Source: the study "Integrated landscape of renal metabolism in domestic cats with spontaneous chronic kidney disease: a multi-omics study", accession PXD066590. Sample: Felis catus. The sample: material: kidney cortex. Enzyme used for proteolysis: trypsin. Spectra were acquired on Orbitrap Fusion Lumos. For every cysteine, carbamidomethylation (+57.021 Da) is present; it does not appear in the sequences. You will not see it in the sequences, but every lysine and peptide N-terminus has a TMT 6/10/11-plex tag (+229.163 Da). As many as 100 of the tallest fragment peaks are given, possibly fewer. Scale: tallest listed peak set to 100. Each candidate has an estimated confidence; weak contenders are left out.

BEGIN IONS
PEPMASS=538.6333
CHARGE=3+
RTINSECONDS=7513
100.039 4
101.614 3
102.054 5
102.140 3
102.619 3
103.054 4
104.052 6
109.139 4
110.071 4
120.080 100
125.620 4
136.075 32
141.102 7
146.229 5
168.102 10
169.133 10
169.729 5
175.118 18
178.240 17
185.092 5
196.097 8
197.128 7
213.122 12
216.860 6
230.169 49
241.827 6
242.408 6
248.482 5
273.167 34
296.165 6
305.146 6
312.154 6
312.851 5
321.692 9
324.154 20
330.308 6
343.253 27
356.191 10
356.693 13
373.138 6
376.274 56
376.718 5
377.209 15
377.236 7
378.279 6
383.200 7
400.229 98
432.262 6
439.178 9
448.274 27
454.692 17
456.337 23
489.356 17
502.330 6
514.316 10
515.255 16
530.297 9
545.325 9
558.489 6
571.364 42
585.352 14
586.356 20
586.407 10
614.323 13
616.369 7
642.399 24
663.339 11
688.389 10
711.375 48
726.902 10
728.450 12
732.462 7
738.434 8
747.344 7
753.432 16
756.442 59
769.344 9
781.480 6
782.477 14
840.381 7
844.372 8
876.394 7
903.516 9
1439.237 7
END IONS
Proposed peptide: LIN[Deamidated]ANFPVDPQR, secure, 99%
Modified residues: deamidation on N3; Chemical formula: C70[13C]4H117N18[15N]O21; Theoretical neutral mass: 1612.8776 Da; Precursor error: +0.3 ppm; Intensity explained: 47%; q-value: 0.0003; Protein: S-formylglutathione hydrolase (ESD, A0ABI7ZFB1); Protein positions: 131-142; Protein's organism: Felis catus; Observed mass: 1612.878 Da
Explained peaks: imm. F 120.080, int PV-CO 169.133, y1 175.118, int PV 197.128, whole tag 230.169, int PVD 312.154, b1 343.253, y6++ 356.191, y3-NH3 383.200, y3 400.229, b2 456.337, y4 515.255, b3 571.364, y5 614.323, b4 642.399, y6 711.375, a5 728.450, b5-H2O 738.434, b5 756.442, b6 903.516